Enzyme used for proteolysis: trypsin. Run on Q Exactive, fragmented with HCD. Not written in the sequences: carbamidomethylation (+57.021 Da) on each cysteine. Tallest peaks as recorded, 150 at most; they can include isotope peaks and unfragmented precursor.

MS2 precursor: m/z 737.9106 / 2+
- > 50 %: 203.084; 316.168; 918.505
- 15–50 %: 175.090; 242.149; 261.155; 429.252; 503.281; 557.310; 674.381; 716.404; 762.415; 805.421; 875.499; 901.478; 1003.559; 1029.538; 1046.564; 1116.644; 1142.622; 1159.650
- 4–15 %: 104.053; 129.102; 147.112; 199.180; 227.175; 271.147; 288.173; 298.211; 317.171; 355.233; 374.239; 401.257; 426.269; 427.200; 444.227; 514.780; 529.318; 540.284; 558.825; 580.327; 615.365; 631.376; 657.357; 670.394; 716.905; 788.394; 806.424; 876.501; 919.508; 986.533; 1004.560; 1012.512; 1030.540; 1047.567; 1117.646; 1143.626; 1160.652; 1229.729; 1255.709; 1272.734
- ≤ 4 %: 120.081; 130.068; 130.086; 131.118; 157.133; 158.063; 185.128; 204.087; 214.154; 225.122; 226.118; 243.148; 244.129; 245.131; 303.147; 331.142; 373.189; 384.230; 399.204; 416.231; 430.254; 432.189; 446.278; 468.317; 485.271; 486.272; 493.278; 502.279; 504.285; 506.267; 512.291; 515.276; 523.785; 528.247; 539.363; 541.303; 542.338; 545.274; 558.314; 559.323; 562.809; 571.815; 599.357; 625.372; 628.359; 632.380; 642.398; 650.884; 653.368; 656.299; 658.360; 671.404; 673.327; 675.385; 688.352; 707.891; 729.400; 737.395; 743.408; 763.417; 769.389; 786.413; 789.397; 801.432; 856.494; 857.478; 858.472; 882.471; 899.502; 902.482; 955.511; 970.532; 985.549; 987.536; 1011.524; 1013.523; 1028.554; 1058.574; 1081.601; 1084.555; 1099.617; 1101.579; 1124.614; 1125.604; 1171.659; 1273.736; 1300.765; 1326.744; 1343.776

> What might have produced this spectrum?
MAILQIMK[+43.0058]ELNK
ID confidence: good

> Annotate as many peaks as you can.
104.05: immonium M
129.10: y1-H2O
130.09: y1-NH3
147.11: y1
157.13: AI-CO internal
175.09: a2
185.13: AI internal
199.18: IL-CO internal
203.08: b2
204.09: b2 iso1
214.15: LQ-CO internal
227.18: IL internal
242.15: LQ internal
244.13: y2-NH3
245.13: IM internal
261.16: y2
288.17: a3
298.21: AIL internal
303.15: MK[+43.0058] internal
316.17: b3
317.17: b3 iso1
355.23: ILQ internal
373.19: QIM internal
374.24: y3
401.26: a4
416.23: IMK[+43.0058] internal
426.27: AILQ internal
429.25: b4
430.25: b4 iso1
432.19: MK[+43.0058]E internal
468.32: ILQI internal
485.27: y4-H2O
486.27: LQIM internal
503.28: y4
504.29: y4 iso1
514.78: y8-H2O²⁺
515.28: y8-NH3²⁺
523.79: y8²⁺
529.32: a5
540.28: b5-NH3
545.27: IMK[+43.0058]E internal
557.31: b5
558.31: b5 iso1
571.82: y9-NH3²⁺
580.33: y9²⁺
628.36: y10-NH3²⁺
642.40: a6
653.37: b6-NH3
657.36: y5-NH3
658.36: y5-NH3 iso1
670.39: b6
674.38: y5
675.39: y5 iso1
729.40: precursor-NH3²⁺
788.39: y6-NH3
789.40: y6-NH3 iso1
801.43: b7
805.42: y6
806.42: y6 iso1
901.48: y7-NH3
902.48: y7-NH3 iso1
918.51: y7
919.51: y7 iso1
955.51: b8-NH3
1028.55: y8-H2O
1029.54: y8-NH3
1030.54: y8-NH3 iso1
1046.56: y8
1047.57: y8 iso1
1084.56: b9-NH3
1101.58: b9
1142.62: y9-NH3
1143.63: y9-NH3 iso1
1159.65: y9
1160.65: y9 iso1
1255.71: y10-NH3
1272.73: y10
1273.74: y10 iso1
1326.74: y11-NH3
1343.78: y11

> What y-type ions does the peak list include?
y1, y2, y3, y4, y5, y6, y7, y8, y9, y10 and y11.

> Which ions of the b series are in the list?
b2, b3, b4, b5, b6, b7 and b9.

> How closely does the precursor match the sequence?
The calculated m/z equals 737.9096; accordingly, the error equals +1.3 ppm.